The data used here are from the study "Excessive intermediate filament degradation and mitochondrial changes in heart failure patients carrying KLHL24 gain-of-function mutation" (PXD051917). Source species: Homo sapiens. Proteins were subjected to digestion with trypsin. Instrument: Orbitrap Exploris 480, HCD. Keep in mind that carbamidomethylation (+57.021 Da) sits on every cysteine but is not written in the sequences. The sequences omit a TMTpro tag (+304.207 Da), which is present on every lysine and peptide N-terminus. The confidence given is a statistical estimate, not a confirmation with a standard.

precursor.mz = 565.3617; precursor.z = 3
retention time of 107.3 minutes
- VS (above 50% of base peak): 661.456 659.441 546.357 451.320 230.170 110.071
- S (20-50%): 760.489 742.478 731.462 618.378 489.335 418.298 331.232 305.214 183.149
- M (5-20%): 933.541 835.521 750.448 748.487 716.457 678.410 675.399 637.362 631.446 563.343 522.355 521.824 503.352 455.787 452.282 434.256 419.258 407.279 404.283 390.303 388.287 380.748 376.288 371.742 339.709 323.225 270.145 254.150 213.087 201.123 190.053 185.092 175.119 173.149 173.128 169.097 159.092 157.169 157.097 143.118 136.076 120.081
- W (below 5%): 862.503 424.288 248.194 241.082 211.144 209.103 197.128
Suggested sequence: LAGLTVSSPLK
Confidence: 99%
Modified residues: only the fixed ones
Formula: C65[13C]14H138N14[15N]4O21
Bond coverage: 9 of 10
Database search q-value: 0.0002
Protein match: Protein phosphatase Slingshot homolog 1 (SSH1, Q8WYL5)
Position in protein: 964-974
Measured neutral mass: 1693.063 Da
Fragment annotation:
451.320: y1
661.456: y3
331.232: y3^2
748.487: y4
835.521: y5
418.298: b1
489.335: b2
546.357: b3
659.441: b4
760.489: b5
731.462: y4-NH3
742.478: b5-H2O
390.303: a1
631.446: a4
157.097: int SP-CO
173.128: int TV-CO
183.149: int PL-CO
185.092: int SP
201.123: int TV
211.144: int PL
305.214: intact tag